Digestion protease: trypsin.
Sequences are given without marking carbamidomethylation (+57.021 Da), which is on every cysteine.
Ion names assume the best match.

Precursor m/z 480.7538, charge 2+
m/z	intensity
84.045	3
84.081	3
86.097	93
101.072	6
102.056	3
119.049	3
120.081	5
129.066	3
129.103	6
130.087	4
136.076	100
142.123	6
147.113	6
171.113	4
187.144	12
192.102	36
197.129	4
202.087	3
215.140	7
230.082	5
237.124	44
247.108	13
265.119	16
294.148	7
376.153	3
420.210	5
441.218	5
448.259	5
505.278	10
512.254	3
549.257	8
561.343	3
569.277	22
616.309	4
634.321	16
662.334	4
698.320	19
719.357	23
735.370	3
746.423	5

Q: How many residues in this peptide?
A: 10 amino acid residues.

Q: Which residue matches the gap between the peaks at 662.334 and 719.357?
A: Observed 57.023, residue mass 57.021, matched to glycine (G).

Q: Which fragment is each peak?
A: y1 = 147.113, y4 = 420.210, y5 = 549.257, y6 = 662.334, y7 = 719.357, b2 = 129.066, y1-H2O = 129.103, y1-NH3 = 130.087, a2 = 101.072, imm(E-H2O) = 84.045, imm(K-NH3) = 84.081, imm(L/I) = 86.097, imm(E) = 102.056

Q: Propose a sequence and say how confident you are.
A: GAIGLEGSEK
P(correct): 99%
Competing matches: none
Likely also present: YTEGAFM(ox)K [z=2] - b2 = 265.119, y2 = 294.148, y3 = 441.218, y4 = 512.254, y5 = 569.277, y6 = 698.320